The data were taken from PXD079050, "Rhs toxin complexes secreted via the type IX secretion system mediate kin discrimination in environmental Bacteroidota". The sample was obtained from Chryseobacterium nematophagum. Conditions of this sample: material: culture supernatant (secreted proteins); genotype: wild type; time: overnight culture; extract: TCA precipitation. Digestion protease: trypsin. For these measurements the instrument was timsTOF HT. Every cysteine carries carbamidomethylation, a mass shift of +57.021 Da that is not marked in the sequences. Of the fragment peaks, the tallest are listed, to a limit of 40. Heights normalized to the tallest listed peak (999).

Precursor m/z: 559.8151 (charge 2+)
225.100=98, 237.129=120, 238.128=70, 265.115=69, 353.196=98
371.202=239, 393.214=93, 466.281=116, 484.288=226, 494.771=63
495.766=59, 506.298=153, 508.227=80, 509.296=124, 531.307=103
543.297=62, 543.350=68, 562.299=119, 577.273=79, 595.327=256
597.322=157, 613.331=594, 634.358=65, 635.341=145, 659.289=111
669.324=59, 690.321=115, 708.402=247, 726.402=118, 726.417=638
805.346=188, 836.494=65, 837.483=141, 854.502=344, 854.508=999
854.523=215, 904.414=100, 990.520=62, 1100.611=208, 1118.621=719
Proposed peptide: TYKIEISHK
Confidence in the match: 99%
Modified residues: none
Molecular formula: C51H83N13O15
Error: +2.2 ppm
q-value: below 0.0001
Source protein: T9SS C-terminal target domain-containing protein (D1632_13500, A0A3M7L785)
Residues: 592-600
Protein's organism: Chryseobacterium nematophagum
Matched peaks: 371.20 is y3, 484.29 is y4, 613.33 is y5, 726.42 is y6, 854.51 is y7, 509.30 is y8^2+, 393.21 is b3, 506.30 is b4, 635.34 is b5, 353.20 is y3-H2O, 466.28 is y4-H2O, 708.40 is y6-H2O, 836.49 is y7-H2O, 837.48 is y7-NH3, 1118.62 is prec, 225.10 is int. SH